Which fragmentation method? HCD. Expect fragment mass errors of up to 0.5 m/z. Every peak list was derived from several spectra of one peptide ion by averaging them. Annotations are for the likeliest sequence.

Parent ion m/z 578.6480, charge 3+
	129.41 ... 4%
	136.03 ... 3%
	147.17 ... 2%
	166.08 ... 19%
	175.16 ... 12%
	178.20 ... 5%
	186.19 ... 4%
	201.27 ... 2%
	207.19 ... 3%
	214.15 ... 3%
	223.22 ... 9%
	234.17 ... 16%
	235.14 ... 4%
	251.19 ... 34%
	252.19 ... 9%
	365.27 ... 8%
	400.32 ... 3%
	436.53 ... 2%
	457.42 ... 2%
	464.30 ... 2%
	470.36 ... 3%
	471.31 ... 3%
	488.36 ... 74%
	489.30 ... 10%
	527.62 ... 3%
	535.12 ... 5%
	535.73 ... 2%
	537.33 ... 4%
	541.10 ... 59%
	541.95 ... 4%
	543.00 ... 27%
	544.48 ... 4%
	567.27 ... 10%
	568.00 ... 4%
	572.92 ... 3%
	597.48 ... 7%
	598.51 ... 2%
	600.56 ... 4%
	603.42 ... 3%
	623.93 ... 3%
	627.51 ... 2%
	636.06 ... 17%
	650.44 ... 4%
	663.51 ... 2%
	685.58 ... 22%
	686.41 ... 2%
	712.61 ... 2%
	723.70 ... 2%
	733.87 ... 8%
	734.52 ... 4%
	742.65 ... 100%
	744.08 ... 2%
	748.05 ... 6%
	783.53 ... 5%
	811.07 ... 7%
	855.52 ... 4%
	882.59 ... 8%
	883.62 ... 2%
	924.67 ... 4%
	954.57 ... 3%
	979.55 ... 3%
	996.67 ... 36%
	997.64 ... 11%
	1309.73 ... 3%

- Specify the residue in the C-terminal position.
  R (arginine).

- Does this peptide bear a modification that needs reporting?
  None.

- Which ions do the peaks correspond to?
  {"175.16": "y1+", "223.22": "a2+", "234.17": "b2-NH3+", "251.19": "b2+", "365.27": "b3+", "464.30": "b4+", "470.36": "y4-H2O+", "488.36": "y4+ or b9++", "541.10": "y14+++", "543.00": "y9++", "600.56": "y10++", "603.42": "y5+", "623.93": "b11++", "636.06": "y11++", "650.44": "b6+", "685.58": "y12++", "742.65": "y13++", "811.07": "y14++", "855.52": "y7-NH3+", "954.57": "y8-NH3+"}

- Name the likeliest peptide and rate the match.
  IHNVADIVLRDPSER (prob. 99%)

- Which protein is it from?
  Bifunctional aspartokinase/homoserine dehydrogenase 1, chloroplastic (AKHSDH1, P49079), residues 110 to 124.